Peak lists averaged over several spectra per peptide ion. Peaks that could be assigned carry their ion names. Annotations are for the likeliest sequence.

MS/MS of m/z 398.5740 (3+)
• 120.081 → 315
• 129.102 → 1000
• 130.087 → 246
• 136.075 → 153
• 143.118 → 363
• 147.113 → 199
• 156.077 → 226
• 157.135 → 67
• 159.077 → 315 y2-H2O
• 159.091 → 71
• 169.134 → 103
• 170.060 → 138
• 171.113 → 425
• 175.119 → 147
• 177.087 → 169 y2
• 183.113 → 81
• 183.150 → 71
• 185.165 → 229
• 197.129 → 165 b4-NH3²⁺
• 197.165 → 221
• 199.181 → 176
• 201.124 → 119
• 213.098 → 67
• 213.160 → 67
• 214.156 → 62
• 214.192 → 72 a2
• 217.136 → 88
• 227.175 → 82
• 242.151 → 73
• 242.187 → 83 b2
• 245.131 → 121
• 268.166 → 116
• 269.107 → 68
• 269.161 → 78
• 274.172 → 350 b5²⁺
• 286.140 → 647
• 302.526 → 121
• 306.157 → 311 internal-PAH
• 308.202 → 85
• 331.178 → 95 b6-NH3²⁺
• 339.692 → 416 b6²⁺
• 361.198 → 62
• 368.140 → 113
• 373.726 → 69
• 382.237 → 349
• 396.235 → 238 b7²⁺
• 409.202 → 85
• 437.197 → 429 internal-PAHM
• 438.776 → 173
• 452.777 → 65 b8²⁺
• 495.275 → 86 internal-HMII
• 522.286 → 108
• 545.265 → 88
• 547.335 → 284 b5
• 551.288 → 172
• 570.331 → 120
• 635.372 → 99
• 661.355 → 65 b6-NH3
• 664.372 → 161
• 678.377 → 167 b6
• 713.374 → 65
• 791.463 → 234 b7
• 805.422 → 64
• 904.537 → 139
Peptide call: KIPAHMIIIAS (confident, 99%)
Chemical formula: C55H96N14O13S; Monoisotopic mass: 1192.7002 Da; Explained intensity: 31%; Cleavages seen: 6 of 10; Protein: Universal stress protein F (uspF, P37903); Taxon: Escherichia coli

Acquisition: Organism(s): Escherichia coli. Tandem mass spectra were obtained by HCD.